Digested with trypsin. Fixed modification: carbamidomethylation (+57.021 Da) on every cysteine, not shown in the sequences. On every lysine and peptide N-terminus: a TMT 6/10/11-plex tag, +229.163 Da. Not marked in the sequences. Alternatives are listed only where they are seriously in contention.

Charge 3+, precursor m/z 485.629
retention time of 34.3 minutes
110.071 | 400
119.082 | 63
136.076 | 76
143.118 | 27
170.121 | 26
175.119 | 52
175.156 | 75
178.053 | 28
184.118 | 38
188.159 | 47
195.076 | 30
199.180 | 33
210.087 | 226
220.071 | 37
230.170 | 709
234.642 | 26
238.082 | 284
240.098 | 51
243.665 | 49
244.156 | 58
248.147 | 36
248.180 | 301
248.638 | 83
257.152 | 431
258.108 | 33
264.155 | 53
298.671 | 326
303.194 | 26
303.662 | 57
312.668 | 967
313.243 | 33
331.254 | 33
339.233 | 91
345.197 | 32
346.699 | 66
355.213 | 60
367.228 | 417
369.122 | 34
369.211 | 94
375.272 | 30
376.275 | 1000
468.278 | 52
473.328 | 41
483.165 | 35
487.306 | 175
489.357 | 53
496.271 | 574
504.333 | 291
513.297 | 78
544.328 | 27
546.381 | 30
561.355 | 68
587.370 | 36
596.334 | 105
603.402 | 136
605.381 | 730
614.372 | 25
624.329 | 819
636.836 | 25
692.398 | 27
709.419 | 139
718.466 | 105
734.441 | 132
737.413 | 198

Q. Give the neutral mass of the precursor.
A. Taking the proton mass 1.00728 off the m/z and then multiplying by 3 gives 1453.865 Da.

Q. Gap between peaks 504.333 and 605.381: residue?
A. The two peaks differ by 101.048; this matches threonine (T), residue mass 101.048.

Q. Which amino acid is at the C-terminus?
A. K, lysine.

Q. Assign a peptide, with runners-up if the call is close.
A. HEQLITQK, probability 0.99

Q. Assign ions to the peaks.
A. [(110.071, "Imm-H"), (184.118, "b1 2+"), (230.170, "intact tag"), (240.098, "internal EQ-H2O"), (244.156, "y2-NH3 2+"), (248.638, "b2 2+"), (258.108, "internal EQ"), (303.194, "y3 2+"), (303.662, "b3-H2O 2+"), (312.668, "b3 2+"), (339.233, "a1"), (367.228, "b1"), (369.211, "b4 2+"), (376.275, "y1"), (468.278, "a2"), (487.306, "y2-NH3"), (496.271, "b2"), (504.333, "y2"), (587.370, "y3-H2O"), (596.334, "a3"), (605.381, "y3"), (624.329, "b3"), (709.419, "a4"), (718.466, "y4"), (737.413, "b4")]